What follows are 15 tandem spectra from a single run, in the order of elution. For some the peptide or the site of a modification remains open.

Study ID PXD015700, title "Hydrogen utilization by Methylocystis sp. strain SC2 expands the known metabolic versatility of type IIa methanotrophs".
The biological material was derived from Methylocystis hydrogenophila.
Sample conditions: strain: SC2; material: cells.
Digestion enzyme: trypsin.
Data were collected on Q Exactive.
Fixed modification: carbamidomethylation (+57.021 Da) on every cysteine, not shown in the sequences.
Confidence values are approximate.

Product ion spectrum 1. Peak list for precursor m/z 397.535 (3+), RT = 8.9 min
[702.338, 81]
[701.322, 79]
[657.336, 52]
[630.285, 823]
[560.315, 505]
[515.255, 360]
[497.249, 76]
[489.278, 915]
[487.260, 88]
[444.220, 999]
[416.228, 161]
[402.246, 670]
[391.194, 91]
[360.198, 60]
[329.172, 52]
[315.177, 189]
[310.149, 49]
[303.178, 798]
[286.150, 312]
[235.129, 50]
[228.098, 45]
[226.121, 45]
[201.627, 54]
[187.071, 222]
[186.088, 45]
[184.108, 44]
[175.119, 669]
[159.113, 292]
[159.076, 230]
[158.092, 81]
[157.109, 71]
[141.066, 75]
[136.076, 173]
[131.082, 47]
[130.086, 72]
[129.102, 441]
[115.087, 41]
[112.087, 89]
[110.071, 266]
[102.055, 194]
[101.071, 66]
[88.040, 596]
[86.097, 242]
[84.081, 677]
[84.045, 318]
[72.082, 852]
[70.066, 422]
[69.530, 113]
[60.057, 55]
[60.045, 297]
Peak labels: nothing assigned
Best match: no peptide assigned
Part of the spectrum fits: RASEADASVQR (3+, m/z 397.20): 175.119 = y1 | 303.178 = y2 | 315.177 = b3 | 402.246 = y3 | 444.220 = b4 | 489.278 = y4 | 515.255 = b5 | 560.315 = y5 | 630.285 = b6 | 701.322 = b7

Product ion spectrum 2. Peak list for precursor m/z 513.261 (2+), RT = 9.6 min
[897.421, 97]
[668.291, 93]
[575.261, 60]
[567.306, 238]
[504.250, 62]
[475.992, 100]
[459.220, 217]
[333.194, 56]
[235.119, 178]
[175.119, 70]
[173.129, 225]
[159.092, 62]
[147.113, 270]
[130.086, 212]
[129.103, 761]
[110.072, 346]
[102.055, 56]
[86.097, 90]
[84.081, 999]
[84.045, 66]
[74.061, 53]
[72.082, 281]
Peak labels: 147.113 = y1 | 333.194 = y2 | 567.306 = y4 | 897.421 = y7 | 459.220 = b4 | 129.103 = y1-H2O | 130.086 = y1-NH3 | 84.045 = imm(Q-NH3) | 84.081 = imm(K-NH3) | 110.072 = imm(H) | 159.092 = imm(W)
Best match: KSQDPHWK
Estimated confidence: 90%
Mods: none | Chemical formula: C46H68N14O13 | Explained intensity: 72%

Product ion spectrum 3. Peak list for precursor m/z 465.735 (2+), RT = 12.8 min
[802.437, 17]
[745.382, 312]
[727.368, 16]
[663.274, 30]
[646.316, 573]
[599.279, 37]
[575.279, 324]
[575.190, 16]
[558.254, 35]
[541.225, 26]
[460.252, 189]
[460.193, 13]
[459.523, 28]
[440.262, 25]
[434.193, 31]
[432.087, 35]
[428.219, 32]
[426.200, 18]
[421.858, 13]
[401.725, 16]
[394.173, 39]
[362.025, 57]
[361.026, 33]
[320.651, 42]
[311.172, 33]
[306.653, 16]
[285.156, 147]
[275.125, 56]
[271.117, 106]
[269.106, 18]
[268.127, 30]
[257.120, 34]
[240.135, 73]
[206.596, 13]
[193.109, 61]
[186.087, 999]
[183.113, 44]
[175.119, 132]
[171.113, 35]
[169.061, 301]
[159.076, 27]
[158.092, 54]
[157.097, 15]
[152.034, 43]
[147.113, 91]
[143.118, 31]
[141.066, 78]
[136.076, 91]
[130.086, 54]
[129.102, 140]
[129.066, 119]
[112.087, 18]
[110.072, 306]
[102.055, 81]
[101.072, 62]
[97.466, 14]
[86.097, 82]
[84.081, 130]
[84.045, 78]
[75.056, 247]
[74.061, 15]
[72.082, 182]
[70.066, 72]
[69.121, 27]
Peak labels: 175.119 = y1 | 460.252 = y4 | 575.279 = y5 | 646.316 = y6 | 745.382 = y7 | 186.087 = b2 | 285.156 = b3 | 558.254 = y5-NH3 | 727.368 = y7-H2O | 428.219 = y8-H2O++ | 169.061 = b2-NH3 | 268.127 = b3-NH3 | 158.092 = a2 | 129.102 = internal GV-CO | 143.118 = internal VA-CO | 157.097 = internal GV | 171.113 = internal VA | 72.082 = imm(V) | 84.045 = imm(E-H2O) | 101.072 = imm(Q) | 102.055 = imm(E) | 112.087 = imm(R-NH3)
Best match: GQVADGVER
Estimated confidence: 90%
Mods: none | Chemical formula: C37H63N13O15 | Explained intensity: 62%

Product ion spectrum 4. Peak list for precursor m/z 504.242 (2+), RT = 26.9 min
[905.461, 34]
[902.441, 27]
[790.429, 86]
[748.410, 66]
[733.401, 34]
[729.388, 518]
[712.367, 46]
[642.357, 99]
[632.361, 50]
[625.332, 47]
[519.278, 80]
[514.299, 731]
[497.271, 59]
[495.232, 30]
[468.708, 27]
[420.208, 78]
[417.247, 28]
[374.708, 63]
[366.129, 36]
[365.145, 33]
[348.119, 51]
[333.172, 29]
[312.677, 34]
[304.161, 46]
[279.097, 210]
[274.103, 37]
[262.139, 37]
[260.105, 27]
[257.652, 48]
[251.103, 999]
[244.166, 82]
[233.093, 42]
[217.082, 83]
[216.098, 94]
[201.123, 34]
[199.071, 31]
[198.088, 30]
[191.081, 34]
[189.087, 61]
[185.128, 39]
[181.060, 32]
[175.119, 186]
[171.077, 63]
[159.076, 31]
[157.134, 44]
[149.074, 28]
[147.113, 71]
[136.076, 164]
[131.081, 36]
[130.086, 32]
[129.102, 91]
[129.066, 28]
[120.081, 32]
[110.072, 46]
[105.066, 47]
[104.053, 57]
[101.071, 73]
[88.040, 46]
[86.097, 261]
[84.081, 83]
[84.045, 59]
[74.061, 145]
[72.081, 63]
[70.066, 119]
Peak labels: nothing assigned
Best match: unassigned
Part of the spectrum fits: TDGTLVSADK (2+, m/z 503.75): 147.113 = y1 | 217.082 = b2 | 262.139 = y2 | 274.103 = b3 | 420.208 = y4 | 519.278 = y5 | 632.361 = y6 | 790.429 = y8 | 905.461 = y9

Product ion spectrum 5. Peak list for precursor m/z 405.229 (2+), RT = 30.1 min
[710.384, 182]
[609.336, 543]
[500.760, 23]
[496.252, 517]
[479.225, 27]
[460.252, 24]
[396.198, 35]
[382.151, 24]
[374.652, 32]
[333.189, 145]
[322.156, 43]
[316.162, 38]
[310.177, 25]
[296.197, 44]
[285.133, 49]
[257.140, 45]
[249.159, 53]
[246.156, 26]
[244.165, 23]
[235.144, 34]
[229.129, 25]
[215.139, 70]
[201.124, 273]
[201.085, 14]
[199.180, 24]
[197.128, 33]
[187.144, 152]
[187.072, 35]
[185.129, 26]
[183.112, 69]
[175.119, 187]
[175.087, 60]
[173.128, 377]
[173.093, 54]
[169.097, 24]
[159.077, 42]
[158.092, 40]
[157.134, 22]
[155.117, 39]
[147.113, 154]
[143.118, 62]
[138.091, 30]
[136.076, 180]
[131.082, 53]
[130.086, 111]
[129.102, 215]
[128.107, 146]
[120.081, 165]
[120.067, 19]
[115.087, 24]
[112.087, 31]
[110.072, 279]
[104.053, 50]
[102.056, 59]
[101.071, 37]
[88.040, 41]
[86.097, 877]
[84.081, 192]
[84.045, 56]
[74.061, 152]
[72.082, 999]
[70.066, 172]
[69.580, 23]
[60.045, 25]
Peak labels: 175.119 = y1 | 246.156 = y2 | 333.189 = y3 | 496.252 = y4 | 609.336 = y5 | 710.384 = y6 | 201.124 = b2 | 158.092 = y1-NH3 | 229.129 = y2-NH3 | 316.162 = y3-NH3 | 479.225 = y4-NH3 | 183.112 = b2-H2O | 296.197 = b3-H2O | 173.128 = a2 | 131.082 = internal SA-CO | 159.077 = internal SA | 187.144 = internal TI-CO | 197.128 = internal TI-H2O | 215.139 = internal TI | 60.045 = imm(S) | 72.082 = imm(V) | 74.061 = imm(T) | 86.097 = imm(L/I) | 112.087 = imm(R-NH3) | 136.076 = imm(Y)
Best match: VTIYSAR
Estimated confidence: 90%
Mods: none | Chemical formula: C36H60N10O11 | Explained intensity: 67%

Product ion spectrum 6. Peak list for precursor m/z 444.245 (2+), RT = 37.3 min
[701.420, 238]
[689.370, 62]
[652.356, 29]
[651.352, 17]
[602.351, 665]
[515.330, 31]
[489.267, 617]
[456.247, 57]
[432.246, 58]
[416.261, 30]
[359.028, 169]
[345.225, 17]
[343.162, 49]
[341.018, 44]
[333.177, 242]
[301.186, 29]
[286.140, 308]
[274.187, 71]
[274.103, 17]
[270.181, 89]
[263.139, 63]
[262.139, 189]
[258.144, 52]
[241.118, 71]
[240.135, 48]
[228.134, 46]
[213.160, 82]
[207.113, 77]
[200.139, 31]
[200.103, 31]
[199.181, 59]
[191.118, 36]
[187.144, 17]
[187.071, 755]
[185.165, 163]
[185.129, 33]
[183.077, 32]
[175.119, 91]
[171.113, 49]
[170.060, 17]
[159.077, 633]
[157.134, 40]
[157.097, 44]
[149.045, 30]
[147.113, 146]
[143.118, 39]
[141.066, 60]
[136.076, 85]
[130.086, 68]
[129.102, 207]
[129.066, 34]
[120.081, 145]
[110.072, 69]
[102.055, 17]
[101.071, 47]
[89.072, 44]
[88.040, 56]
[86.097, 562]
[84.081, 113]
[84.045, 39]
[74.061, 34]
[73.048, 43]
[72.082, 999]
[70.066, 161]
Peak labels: nothing assigned
Best match: unidentified

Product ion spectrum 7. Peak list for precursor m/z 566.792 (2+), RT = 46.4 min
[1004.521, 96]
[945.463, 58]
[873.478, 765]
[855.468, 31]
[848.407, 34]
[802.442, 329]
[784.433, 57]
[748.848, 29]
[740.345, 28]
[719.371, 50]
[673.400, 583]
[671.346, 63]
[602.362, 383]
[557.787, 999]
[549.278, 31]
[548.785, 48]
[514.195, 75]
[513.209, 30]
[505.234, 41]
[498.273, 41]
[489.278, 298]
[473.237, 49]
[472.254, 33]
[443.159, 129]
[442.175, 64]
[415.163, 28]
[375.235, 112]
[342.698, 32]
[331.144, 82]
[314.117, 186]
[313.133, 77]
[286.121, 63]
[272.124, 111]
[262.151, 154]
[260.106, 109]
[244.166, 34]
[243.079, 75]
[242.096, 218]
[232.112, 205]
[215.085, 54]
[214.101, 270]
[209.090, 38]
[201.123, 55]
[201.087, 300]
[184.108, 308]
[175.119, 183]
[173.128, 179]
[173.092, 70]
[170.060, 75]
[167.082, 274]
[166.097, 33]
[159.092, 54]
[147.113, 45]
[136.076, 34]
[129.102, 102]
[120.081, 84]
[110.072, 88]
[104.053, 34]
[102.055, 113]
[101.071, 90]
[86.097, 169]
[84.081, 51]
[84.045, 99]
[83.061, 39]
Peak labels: 175.119 = y1 | 262.151 = y2 | 375.235 = y3 | 489.278 = y4 | 602.362 = y5 | 673.400 = y6 | 472.254 = y4-NH3 | 784.433 = y7-NH3 | 855.468 = y8-NH3 | 243.079 = b2-H2O | 314.117 = b3-H2O | 442.175 = b4-H2O | 443.159 = b4-NH3 | 513.209 = b5-H2O | 514.195 = b5-NH3 | 740.345 = b7-H2O | 102.055 = a1 | 557.787 = precursor-H2O++ | 173.128 = internal IS-CO | 201.123 = internal IS | 331.144 = internal MAQ | 84.045 = imm(E-H2O) | 86.097 = imm(L/I) | 101.071 = imm(Q) | 104.053 = imm(M)
Best match: EMAQALNISR
Estimated confidence: 98%
Mods: none | Chemical formula: C46H81N15O16S | Explained intensity: 49%

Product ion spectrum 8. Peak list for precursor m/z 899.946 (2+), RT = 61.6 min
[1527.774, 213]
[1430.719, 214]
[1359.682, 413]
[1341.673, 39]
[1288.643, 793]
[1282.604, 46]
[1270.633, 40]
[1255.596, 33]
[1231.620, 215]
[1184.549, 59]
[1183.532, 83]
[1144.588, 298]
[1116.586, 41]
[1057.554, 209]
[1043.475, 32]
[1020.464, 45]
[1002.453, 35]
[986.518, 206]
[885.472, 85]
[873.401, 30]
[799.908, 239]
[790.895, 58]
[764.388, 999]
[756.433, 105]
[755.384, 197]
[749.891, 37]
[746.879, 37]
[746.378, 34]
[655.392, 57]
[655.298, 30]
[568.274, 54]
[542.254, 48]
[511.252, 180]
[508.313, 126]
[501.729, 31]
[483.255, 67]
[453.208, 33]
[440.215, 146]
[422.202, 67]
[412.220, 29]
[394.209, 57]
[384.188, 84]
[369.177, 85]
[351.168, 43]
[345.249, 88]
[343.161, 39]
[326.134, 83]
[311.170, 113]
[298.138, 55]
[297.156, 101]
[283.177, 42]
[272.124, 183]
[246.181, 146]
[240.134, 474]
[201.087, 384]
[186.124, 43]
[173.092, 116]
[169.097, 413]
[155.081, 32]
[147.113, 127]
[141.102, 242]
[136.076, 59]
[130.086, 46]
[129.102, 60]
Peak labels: nothing assigned
Best match: unidentified

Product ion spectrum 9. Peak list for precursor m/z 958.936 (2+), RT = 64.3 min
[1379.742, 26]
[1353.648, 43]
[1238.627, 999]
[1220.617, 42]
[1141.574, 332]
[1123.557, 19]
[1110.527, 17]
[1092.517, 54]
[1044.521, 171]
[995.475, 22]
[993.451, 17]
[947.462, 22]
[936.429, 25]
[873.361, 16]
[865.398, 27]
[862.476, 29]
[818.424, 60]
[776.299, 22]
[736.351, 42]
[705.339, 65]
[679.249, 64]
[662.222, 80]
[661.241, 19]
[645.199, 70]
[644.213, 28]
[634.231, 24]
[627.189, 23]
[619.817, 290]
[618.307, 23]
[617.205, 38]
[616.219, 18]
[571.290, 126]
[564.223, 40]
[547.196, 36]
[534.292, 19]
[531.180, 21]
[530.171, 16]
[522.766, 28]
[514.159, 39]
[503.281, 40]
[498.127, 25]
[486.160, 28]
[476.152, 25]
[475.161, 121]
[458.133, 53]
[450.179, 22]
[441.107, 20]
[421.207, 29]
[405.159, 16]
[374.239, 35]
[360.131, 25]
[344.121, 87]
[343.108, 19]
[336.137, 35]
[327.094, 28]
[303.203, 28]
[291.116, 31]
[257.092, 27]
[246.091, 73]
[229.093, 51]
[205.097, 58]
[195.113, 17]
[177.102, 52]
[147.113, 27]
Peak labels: nothing assigned
Best match: unassigned

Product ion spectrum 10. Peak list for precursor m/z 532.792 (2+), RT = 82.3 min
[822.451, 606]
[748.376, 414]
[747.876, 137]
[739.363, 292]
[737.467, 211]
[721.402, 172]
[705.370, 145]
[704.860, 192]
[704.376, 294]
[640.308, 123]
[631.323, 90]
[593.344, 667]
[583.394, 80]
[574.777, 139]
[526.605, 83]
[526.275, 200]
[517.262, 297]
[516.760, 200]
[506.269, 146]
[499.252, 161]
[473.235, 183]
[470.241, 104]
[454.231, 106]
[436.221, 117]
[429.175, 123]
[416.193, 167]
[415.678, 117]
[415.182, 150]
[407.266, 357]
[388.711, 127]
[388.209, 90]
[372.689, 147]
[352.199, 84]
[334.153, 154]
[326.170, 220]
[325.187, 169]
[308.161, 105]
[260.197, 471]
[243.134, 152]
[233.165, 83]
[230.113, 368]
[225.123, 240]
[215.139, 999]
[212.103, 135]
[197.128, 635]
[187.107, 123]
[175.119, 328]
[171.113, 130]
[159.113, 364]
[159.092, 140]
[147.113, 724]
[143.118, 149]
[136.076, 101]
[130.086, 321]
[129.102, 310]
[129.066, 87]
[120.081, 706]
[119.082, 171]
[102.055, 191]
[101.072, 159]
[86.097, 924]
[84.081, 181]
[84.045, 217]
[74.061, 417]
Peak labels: 147.113 = y1 | 260.197 = y2 | 407.266 = y3 | 593.344 = y4 | 721.402 = y5 | 822.451 = y6 | 243.134 = b2 | 129.102 = y1-H2O | 130.086 = y1-NH3 | 704.376 = y5-NH3 | 225.123 = b2-H2O | 326.170 = b3-H2O | 454.231 = b4-H2O | 640.308 = b5-H2O | 102.055 = a1 | 215.139 = a2 | 212.103 = internal TQ-H2O | 230.113 = internal TQ | 334.153 = internal WF | 416.193 = internal TQW | 74.061 = imm(T) | 84.045 = imm(E-H2O) | 84.081 = imm(K-NH3) | 86.097 = imm(L/I) | 101.072 = imm(Q) | 120.081 = imm(F) | 159.092 = imm(W)
Best match: ELTQWFLK
Estimated confidence: 98%
Mods: none | Chemical formula: C52H77N11O13 | Explained intensity: 60%

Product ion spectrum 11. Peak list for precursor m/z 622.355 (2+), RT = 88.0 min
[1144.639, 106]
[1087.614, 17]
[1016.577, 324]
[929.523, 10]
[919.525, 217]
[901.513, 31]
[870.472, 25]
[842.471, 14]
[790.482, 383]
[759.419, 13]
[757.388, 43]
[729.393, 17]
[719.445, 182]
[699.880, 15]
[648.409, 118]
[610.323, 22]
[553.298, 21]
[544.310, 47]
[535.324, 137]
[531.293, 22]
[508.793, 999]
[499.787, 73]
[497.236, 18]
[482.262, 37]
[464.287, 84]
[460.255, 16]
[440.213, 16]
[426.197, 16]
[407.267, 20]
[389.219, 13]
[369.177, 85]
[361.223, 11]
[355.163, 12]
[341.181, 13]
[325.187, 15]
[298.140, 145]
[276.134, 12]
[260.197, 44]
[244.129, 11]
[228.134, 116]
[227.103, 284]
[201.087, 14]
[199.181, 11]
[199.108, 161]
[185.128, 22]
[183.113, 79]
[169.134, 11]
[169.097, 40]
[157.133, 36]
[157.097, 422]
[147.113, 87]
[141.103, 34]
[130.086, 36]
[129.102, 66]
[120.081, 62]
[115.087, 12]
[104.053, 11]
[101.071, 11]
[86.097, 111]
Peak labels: nothing assigned
Best match: unknown

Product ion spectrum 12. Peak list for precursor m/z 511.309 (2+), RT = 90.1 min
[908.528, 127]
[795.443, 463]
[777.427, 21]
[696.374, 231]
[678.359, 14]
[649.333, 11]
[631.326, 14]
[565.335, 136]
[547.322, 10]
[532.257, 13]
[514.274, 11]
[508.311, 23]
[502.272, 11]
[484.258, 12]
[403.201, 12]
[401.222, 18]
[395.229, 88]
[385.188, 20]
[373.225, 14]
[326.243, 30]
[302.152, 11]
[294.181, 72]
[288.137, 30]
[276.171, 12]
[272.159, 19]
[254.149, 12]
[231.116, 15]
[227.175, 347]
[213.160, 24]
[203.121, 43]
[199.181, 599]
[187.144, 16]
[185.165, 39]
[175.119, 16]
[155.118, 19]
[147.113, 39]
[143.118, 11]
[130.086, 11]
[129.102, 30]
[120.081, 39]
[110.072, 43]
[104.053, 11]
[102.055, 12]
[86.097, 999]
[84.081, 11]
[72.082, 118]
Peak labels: nothing assigned
Best match: unassigned

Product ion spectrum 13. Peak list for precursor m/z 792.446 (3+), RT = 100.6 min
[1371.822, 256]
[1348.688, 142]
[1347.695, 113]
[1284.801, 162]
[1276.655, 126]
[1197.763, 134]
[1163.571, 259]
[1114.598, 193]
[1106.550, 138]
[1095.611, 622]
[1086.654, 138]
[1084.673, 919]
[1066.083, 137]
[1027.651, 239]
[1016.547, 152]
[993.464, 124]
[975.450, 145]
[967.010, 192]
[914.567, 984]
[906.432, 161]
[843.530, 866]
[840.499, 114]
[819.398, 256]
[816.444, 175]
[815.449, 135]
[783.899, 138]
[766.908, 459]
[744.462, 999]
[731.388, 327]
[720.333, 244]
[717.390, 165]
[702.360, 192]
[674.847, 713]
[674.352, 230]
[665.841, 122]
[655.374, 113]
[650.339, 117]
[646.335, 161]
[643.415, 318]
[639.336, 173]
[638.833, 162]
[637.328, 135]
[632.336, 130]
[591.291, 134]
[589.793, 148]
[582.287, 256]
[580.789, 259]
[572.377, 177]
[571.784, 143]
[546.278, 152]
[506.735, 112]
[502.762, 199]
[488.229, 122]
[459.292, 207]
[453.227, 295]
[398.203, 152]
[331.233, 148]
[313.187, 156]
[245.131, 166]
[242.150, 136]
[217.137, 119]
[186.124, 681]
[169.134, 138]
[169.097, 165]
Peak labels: nothing assigned
Best match: no confident match

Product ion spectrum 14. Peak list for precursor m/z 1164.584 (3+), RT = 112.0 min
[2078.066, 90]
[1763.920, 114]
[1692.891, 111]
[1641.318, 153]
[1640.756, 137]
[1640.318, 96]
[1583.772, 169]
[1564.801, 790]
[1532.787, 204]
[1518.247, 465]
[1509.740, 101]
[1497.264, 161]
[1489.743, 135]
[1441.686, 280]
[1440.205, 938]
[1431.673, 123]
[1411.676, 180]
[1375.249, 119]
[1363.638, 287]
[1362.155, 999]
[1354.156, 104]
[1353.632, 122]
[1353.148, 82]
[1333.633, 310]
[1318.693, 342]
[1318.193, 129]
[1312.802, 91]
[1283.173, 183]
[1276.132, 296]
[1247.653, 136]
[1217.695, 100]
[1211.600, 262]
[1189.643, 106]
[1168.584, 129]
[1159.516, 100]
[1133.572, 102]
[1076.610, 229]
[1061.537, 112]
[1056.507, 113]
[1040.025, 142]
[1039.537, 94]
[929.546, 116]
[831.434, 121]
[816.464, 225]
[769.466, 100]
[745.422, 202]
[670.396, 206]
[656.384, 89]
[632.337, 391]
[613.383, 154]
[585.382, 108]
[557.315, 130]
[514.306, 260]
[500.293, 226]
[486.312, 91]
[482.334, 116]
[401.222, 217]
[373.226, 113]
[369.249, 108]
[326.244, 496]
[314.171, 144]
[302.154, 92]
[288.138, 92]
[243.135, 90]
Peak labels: nothing assigned
Best match: unknown

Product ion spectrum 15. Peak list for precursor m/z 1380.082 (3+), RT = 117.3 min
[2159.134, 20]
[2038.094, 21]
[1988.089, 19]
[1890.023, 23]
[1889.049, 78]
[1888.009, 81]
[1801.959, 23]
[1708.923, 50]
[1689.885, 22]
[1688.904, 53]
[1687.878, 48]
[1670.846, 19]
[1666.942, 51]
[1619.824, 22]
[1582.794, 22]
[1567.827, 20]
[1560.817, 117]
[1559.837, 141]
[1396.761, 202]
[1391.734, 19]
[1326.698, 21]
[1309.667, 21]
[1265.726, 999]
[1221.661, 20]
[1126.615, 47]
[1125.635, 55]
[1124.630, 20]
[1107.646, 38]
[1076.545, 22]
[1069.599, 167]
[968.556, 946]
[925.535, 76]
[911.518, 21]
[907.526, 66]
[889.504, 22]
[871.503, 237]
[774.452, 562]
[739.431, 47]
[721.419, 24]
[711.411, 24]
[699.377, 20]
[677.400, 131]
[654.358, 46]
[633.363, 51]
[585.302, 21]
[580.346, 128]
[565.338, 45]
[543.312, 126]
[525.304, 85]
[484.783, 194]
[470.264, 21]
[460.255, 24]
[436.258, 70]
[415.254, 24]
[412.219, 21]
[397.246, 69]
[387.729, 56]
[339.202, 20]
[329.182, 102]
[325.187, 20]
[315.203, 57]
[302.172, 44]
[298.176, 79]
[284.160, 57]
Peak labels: nothing assigned
Best match: no confident match